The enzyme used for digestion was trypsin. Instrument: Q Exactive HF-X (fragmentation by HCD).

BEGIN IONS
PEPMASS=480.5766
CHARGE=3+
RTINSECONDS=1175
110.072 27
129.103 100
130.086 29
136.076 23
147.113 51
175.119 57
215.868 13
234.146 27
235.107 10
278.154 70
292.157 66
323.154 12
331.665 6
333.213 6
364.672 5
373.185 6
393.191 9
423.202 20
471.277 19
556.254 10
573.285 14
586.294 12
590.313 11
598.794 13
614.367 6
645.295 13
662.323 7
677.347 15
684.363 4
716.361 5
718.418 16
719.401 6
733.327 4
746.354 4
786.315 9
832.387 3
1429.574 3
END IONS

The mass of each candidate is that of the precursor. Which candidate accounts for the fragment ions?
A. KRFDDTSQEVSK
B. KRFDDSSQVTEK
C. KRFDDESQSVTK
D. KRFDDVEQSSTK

KRFDDTSQEVSK (A). Matches (b and y ions) = 7 for A, 3 for B, 3 for C and 3 for D.

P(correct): 99%
Fragment annotation: 129.103 = y(1)-H2O | 130.086 = y(1)-NH3 | 147.113 = y(1) | 234.146 = y(2) | 323.154 = b(5)-NH3^2 | 331.665 = b(5)^2 | 333.213 = y(3) | 373.185 = b(6)-H2O^2 | 573.285 = y(5)-NH3 | 590.313 = y(5) | 645.295 = b(5)-NH3 | 662.323 = b(5) | 677.347 = y(6) | 746.354 = b(6)-NH3 | 832.387 = b(7)-H2O